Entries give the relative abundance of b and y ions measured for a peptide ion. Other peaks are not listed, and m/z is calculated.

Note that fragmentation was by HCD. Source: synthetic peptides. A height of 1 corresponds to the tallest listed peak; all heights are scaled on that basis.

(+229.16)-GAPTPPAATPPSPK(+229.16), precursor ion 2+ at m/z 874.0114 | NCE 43
(1094.641,0.010) y9, (993.557,0.020) b9, (892.509,0.050) b8, (855.514,0.030) y6, (821.472,0.060) b7
(754.466,0.410) y5, (657.413,0.220) y4, (596.350,0.040) y10^2, (560.361,0.170) y3, (556.329,0.360) b4
(473.328,0.880) y2, (455.282,0.130) b3, (376.276,0.230) y1, (358.229,1.000) b2, (287.192,0.680) b1

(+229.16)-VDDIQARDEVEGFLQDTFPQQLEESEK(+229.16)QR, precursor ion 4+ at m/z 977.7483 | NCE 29
(1600.849,0.400) y11, (1247.679,0.200) y8, (1155.576,0.600) y27^3, (1154.568,0.400) b18^2, (1134.595,0.200) y7
(1081.034,0.400) b17^2, (1030.510,0.800) b16^2, (982.500,0.200) y14^2, (924.986,0.600) y13^2, (908.968,0.400) b14^2
(874.462,0.200) y12^2, (852.426,0.600) b13^2, (800.928,1.000) y11^2, (778.891,0.400) b12^2, (750.381,0.400) b11^2
(636.325,0.200) b9^2, (571.804,0.200) b8^2, (559.292,0.800) b3, (503.280,0.200) y6^2, (444.266,0.400) b2
(438.759,0.200) y5^2, (330.721,0.200) y3^2, (175.119,0.200) y1

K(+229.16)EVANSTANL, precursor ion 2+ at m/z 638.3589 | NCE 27
(1030.573,0.901) b8, (959.536,0.494) b7, (858.488,0.483) b6, (771.456,0.725) b5, (657.413,0.901) b4
(619.305,0.066) y6, (586.376,0.604) b3, (572.812,0.297) b9^2, (515.790,0.428) b8^2, (505.262,0.110) y5
(487.308,0.330) b2, (480.272,0.242) b7^2, (429.748,0.461) b6^2, (418.230,0.165) y4, (386.232,0.242) b5^2
(317.182,0.319) y3, (246.145,1.000) y2, (132.102,0.055) y1

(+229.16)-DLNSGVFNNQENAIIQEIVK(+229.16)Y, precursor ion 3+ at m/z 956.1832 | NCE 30
(1745.866,0.143) b14, (1632.781,0.107) b13, (1447.702,0.107) b11, (1419.841,0.107) y10, (1318.659,0.107) b10
(1305.798,0.071) y9, (1234.761,0.321) y8, (1190.600,0.179) b9, (1121.677,1.000) y7, (1076.557,0.357) b8
(1008.593,0.786) y6, (962.514,0.500) b7, (880.534,0.500) y5, (815.446,0.857) b6, (751.492,0.607) y4
(716.378,0.179) b5, (659.356,0.107) b4, (638.407,0.857) y3, (572.324,0.214) b3, (539.339,0.821) y2
(504.800,0.071) y6^2, (458.281,0.071) b2, (345.197,0.036) b1

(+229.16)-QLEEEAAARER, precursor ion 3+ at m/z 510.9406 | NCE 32
(1173.586,0.054) y10, (1060.502,0.043) y9, (1000.515,0.065) b7, (931.459,0.054) y8, (929.478,0.174) b6
(858.441,0.859) b5, (802.417,0.054) y7, (729.398,1.000) b4, (678.852,0.696) b10^2, (673.374,0.141) y6
(614.330,0.228) b9^2, (602.337,0.120) y5, (600.355,0.837) b3, (587.297,0.293) y10^2, (531.300,0.054) y4
(530.755,0.087) y9^2, (471.313,0.413) b2, (466.233,0.391) y8^2, (460.263,0.043) y3, (401.712,0.511) y7^2
(358.229,0.326) b1, (337.191,0.913) y6^2, (304.162,0.130) y2, (301.672,0.076) y5^2, (175.119,0.663) y1

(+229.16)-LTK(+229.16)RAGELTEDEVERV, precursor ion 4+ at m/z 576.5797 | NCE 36
(1089.542,0.054) y9, (976.458,0.108) y8, (901.507,0.216) b12^2, (875.411,0.135) y7, (836.985,0.108) b11^2
(779.472,0.054) b10^2, (746.368,0.297) y6, (714.951,0.054) b9^2, (677.377,0.189) b14^3, (664.427,0.054) b8^2
(634.363,0.135) b13^3, (631.341,0.324) y5, (607.885,0.108) b7^2, (601.340,0.648) b12^3, (558.326,1.000) b11^3
(519.984,0.270) b10^3, (502.298,0.297) y4, (476.969,0.135) b9^3, (443.287,0.081) b8^3, (405.592,0.432) b7^3
(403.230,0.189) y3, (401.284,0.054) b3^2, (319.892,0.108) b4^3, (274.187,0.189) y2, (118.086,0.027) y1

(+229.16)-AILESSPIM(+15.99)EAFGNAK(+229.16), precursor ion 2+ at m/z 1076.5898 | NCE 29
(1851.972,0.080) y15, (1776.904,0.090) b15, (1738.888,0.160) y14, (1705.867,0.060) b14, (1625.804,0.180) y13
(1591.824,0.030) b13, (1534.802,0.100) b12, (1496.762,0.310) y12, (1409.730,0.230) y11, (1387.734,0.130) b11
(1322.698,0.680) y10, (1316.697,0.150) b10, (1187.654,0.090) b9, (1112.561,0.180) y8, (1040.619,0.230) b8
(965.525,0.240) y7, (926.490,0.030) y15^2, (869.948,0.020) y14^2, (836.483,0.350) y6, (830.482,1.000) b6
(765.446,0.310) y5, (743.450,0.550) b5, (661.852,0.070) y10^2, (656.418,0.960) b4, (618.377,0.470) y4
(561.356,0.120) y3, (527.375,0.600) b3, (447.313,0.260) y2, (414.291,0.720) b2, (376.276,0.440) y1
(301.207,0.380) b1

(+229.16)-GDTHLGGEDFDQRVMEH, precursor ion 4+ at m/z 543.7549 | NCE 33
(1176.510,0.040) y9, (1061.483,0.040) y8, (914.415,0.060) y7, (799.388,0.110) y6, (766.844,0.130) y13^2
(753.409,0.060) b5, (710.302,0.320) y12^2, (687.312,0.250) b11^2, (681.791,0.060) y11^2, (672.981,0.060) b16^3
(671.329,0.040) y5, (640.325,0.450) b4, (629.967,0.050) b15^3, (629.799,0.020) b10^2, (590.934,0.040) y15^3
(588.759,0.070) y9^2, (586.287,0.060) b14^3, (557.251,0.040) y14^3, (556.265,0.260) b9^2, (553.264,0.050) b13^3
(531.245,0.090) y8^2, (503.266,0.630) b3, (498.751,0.090) b8^2, (434.230,0.040) b7^2, (416.160,0.060) y3
(405.719,0.110) b6^2, (402.219,0.700) b2, (400.198,0.510) y6^2, (377.208,0.090) b5^2, (320.666,0.700) b4^2
(287.192,0.020) b1, (285.119,0.120) y2, (156.077,1.000) y1

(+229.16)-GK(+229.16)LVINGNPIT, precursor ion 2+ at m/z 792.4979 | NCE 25
(1254.793,0.160) b8, (1140.750,0.020) b7, (1083.729,0.020) b6, (969.686,0.040) b5, (856.602,0.040) b4
(757.534,0.020) b3, (732.969,0.960) b10^2, (728.394,0.020) y7, (676.427,0.280) b9^2, (627.900,1.000) b8^2
(615.310,0.010) y6, (570.879,0.040) b7^2, (542.368,0.060) b6^2, (485.347,0.040) b5^2, (444.245,0.020) y4
(330.202,0.250) y3